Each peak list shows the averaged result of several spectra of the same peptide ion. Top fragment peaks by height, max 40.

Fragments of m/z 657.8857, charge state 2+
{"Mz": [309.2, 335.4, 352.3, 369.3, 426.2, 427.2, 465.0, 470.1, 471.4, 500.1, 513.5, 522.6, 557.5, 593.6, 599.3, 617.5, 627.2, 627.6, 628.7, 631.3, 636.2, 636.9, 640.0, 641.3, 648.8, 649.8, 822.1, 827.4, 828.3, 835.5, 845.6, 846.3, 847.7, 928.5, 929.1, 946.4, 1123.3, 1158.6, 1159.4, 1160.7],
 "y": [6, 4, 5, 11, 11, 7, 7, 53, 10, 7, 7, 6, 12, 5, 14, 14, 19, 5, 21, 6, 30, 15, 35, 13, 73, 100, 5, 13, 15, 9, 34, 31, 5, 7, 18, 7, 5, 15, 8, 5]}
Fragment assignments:
369.3,y3
470.1,y4
599.3,y5
835.5,y7
1158.6,y10
617.5,b5
309.2,b5^2
845.6,b7
946.4,b8
352.3,y3-NH3
827.4,b7-H2O
928.5,b8-H2O
648.8,parent-H2O^2
649.8,parent-NH3^2
1159.4,y10 13C
Rank 1: RPLLHVETPPR - 0.99
Elemental formula: C59H99N19O15; Intensity explained: 55%; From protein: Shikimate kinase 1 (aroK, P0A6D7); Location: 120-130; Residues whose order the peaks leave open: P2-L4, P9-R11

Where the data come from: Sample organism: Escherichia coli. The spectra were recorded with CID fragmentation. The fragment scans are low resolution (about ±0.5 m/z).